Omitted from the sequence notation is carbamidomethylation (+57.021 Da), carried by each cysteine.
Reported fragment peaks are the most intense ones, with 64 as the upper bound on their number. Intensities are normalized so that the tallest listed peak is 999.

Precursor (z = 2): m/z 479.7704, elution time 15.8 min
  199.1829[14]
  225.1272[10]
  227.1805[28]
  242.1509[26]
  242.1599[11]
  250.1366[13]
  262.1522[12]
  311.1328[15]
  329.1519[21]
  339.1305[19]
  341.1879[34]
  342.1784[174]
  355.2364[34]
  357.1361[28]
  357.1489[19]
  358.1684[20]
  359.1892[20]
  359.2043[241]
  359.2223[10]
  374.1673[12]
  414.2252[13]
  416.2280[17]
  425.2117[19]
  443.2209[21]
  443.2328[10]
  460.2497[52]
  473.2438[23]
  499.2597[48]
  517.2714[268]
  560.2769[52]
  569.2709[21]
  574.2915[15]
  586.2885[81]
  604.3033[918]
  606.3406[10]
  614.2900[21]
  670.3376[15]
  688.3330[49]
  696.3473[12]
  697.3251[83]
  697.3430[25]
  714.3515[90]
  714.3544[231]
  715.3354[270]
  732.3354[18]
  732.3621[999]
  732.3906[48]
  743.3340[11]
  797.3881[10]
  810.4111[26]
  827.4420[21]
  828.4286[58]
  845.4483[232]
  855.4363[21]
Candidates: {"ILQSGTPSR": 0.99}
Chemical formula: C40H71N13O14
Precursor mass error: +2.0 ppm
Bond coverage: 7 of 8
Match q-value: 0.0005
Measured neutral mass: 957.526 Da
Order taken from the database: S8-R9
Fragment assignments: 199.1829 [a2], 242.1509 [internal-LQ], 250.1366 [y5-H2O++], 262.1522 [y2], 341.1879 [y3-H2O], 342.1784 [y3-NH3], 355.2364 [b3], 358.1684 [y7-NH3++], 359.2043 [y3], 374.1673 [internal-QSGT], 414.2252 [y8-H2O++], 443.2209 [y4-NH3], 460.2497 [y4], 499.2597 [y5-H2O], 517.2714 [y5], 586.2885 [y6-H2O], 604.3033 [y6], 714.3515 [y7-H2O], 715.3354 [y7-NH3], 732.3621 [y7], 827.4420 [y8-H2O], 828.4286 [y8-NH3], 845.4483 [y8]

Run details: Digested with trypsin. What were the spectra measured on? timsTOF Pro.